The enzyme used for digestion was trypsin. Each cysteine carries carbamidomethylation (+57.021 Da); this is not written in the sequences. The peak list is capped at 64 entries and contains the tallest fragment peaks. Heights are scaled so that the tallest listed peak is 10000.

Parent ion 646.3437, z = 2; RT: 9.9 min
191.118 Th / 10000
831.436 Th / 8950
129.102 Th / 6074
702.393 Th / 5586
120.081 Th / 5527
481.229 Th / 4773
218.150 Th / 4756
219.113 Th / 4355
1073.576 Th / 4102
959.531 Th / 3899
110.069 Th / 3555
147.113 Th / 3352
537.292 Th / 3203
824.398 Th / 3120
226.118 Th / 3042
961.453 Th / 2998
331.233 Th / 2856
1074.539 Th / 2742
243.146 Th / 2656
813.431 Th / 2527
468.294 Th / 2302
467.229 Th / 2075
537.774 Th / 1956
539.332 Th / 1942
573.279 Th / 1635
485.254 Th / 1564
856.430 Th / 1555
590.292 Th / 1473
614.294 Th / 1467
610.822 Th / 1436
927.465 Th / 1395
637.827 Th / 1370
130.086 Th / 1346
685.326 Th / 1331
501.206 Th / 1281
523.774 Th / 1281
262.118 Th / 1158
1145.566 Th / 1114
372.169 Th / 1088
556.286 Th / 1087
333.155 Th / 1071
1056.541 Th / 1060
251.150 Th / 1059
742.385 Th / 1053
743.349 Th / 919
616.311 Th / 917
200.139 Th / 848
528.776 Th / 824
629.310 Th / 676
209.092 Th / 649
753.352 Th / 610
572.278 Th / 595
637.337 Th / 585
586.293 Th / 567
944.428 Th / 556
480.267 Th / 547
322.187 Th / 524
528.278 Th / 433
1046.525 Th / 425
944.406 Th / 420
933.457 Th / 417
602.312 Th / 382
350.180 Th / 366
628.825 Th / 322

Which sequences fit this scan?
AFNKEYAHLAK [almost certain, 99%]

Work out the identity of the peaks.
imm(H) 110.069, imm(F) 120.081, y1-H2O 129.102, y1-NH3 130.086, y1 147.113, a2 191.118, y2-H2O 200.139, y2 218.150, b2 219.113, int. NK 243.146, int. HL 251.150, int. FN 262.118, int. AHL 322.187, y3 331.233, b3 333.155, int. YAH 372.169, y4 468.294, y8^2 480.267, b8^2 481.229, int. YAHL 485.254, int. EYAH 501.206, y9-H2O^2 528.278, b9-H2O^2 528.776, y9^2 537.292, b9^2 537.774, y5 539.332, b5-H2O 572.278, b5 590.292, y10-NH3^2 602.312, y10^2 610.822, parent-H2O^2 637.337, parent-NH3^2 637.827, y6 702.393, b6 753.352, y7-H2O 813.431, b7 824.398, y7 831.436, a8 933.457, b8-NH3 944.428, y8 959.531, b8 961.453, b9-H2O 1056.541, y9 1073.576, b9 1074.539, b10 1145.566